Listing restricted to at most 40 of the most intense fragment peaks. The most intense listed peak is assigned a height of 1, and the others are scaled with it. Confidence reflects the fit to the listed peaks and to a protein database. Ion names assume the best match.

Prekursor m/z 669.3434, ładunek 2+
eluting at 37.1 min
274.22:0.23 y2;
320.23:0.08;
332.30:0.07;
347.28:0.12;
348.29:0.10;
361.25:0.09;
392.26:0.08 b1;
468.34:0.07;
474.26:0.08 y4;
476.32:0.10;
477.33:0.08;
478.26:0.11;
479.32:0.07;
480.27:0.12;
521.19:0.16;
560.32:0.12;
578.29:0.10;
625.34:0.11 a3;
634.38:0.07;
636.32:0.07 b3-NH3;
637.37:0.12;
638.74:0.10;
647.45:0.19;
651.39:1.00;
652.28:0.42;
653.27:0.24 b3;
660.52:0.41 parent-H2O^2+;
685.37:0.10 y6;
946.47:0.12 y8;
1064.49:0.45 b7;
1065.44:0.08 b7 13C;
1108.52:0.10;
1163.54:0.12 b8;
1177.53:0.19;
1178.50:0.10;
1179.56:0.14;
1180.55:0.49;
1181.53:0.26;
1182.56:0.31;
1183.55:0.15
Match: (tmtpro)-SC(cam)TPNAEVR
Probability: 98%
Modifications: a TMTpro tag on the N-terminus and carbamidomethylation on C2 | Elemental formula: C48[13C]7H93N15[15N]2O19S | Theoretical neutral mass: 1336.6730 Da | Mass error: -0.6 ppm | Intensity explained: 29% | Cleavages seen: 5 of 8 | Observed mass: 1336.672 Da | Residues the ladder does not order: C2-T3, P4-N5, A6-E7

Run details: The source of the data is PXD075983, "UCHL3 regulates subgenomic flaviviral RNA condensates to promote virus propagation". The sample derives from Homo sapiens. The sample: strain: HEK293; material: streptavidin pulldown of cell lysate; extract: biotinylated proteins (BASU proximity labelling, streptavidin enrichment); mixed conditions: ZIKV sfRNA-BoxB or control RNA motif, Zika virus or mock infection. Peptides were produced with trypsin as the protease. For these measurements the instrument was Q Exactive HF and fragmentation was done by CID. MS2 resolution: low (0.5 m/z tolerance).